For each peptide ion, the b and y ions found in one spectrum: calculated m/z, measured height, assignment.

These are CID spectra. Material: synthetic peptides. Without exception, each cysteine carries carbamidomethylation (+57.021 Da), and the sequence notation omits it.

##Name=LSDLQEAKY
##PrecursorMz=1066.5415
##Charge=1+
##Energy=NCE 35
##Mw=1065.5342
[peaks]
310.176(2%) y2
316.150(5%) b3
381.213(8%) y3
429.234(7%) b4
510.256(18%) y4
557.293(26%) b5
638.314(10%) y5
686.336(39%) b6
751.398(69%) y6
757.373(100%) b7
866.425(19%) y7
885.468(75%) b8
953.457(5%) y8

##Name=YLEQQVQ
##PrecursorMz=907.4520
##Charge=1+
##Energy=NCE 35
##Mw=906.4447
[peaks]
277.155(1%) b2
374.203(4%) y3
406.197(5%) b3
502.262(13%) y4
534.256(7%) b4
631.305(5%) y5
662.314(32%) b5
744.389(31%) y6
761.383(100%) b6

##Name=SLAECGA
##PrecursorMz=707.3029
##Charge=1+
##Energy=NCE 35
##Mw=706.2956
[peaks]
201.123(2%) b2
272.160(17%) b3
307.107(73%) y3
401.203(18%) b4
436.150(24%) y4
507.187(60%) y5
561.234(100%) b5
618.255(47%) b6
620.271(2%) y6

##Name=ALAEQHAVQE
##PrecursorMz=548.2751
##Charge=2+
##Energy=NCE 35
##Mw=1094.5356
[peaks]
185.128(6%) b2
256.166(5%) b3
276.119(41%) y2
292.145(1%) y5^2
356.175(2%) y6^2
385.208(2%) b4
410.719(8%) b8^2
420.696(3%) y7^2
446.225(4%) y4
456.215(20%) y8^2
474.749(79%) b9^2
512.757(8%) y9^2
513.267(5%) b5
583.283(1%) y5
650.326(7%) b6
711.342(7%) y6
721.363(5%) b7
820.431(100%) b8
840.385(5%) y7
911.422(19%) y8
948.490(22%) b9

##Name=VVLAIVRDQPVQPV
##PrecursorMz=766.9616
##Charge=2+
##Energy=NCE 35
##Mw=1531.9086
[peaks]
215.139(4%) y2
343.198(9%) y3
383.265(2%) b4
469.756(1%) y8^2
496.349(4%) b5
497.806(1%) b9^2
539.319(55%) y5
546.332(3%) b10^2
595.418(12%) b6
659.896(42%) b12^2
667.377(8%) y6
708.422(7%) b13^2
717.427(2%) y13^2
751.519(7%) b7
782.404(2%) y7
866.546(4%) b8
938.505(8%) y8
994.604(91%) b9
1037.574(7%) y9
1150.658(3%) y10
1190.726(34%) b11
1318.784(100%) b12

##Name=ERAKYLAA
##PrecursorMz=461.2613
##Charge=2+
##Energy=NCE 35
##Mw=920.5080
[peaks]
161.092(17%) y2
243.145(3%) b4^2
274.176(5%) y3
286.151(8%) b2
324.677(2%) b5^2
357.188(3%) b3
381.219(51%) b6^2
396.740(98%) y7^2
416.737(100%) b7^2
437.239(8%) y4
485.283(29%) b4
636.372(5%) y6
648.346(15%) b5
761.430(44%) b6
832.468(3%) b7

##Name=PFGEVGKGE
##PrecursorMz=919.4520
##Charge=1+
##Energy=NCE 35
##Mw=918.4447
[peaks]
302.150(4%) b3
333.177(4%) y3
390.198(10%) y4
431.193(23%) b4
489.267(14%) y5
530.261(26%) b5
587.282(14%) b6
618.309(3%) y6
675.331(18%) y7
715.377(100%) b7
772.399(46%) b8
822.399(6%) y8

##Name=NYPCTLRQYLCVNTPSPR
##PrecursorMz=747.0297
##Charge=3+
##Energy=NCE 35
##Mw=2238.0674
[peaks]
278.114(6%) b2
279.156(2%) y5^2
359.204(2%) y3
456.257(19%) y4
465.727(2%) y8^2
517.248(4%) b8^2
522.269(2%) y9^2
535.197(2%) b4
557.304(8%) y5
598.779(7%) b9^2
603.800(3%) y10^2
636.245(2%) b5
655.322(37%) b10^2
667.830(2%) y11^2
671.347(16%) y6
735.337(38%) b11^2
770.416(8%) y7
784.871(8%) b12^2
802.422(4%) y13^2
841.893(14%) b13^2
852.946(3%) y14^2
892.416(24%) b14^2
905.430(2%) b7
930.446(14%) y8
932.961(7%) y15^2
940.943(8%) b15^2
981.488(100%) y16^2
984.459(5%) b16^2
1032.985(3%) b17^2
1033.488(5%) b8
1043.530(3%) y9
1063.020(2%) y17^2
1309.636(2%) b10

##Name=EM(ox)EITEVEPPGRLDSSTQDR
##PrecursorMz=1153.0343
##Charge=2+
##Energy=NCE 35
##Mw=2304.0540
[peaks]
519.252(3%) y4
664.831(65%) y12^2
693.316(100%) y6
778.887(13%) y14^2
808.343(6%) y7
843.408(6%) y15^2
848.371(3%) b7
893.932(3%) y16^2
921.427(3%) y8
950.474(16%) y17^2
977.413(6%) b8
1014.995(13%) y18^2
1077.528(19%) y9
1088.513(29%) y19^2
1134.550(45%) y10
1328.655(45%) y12
1612.752(32%) b14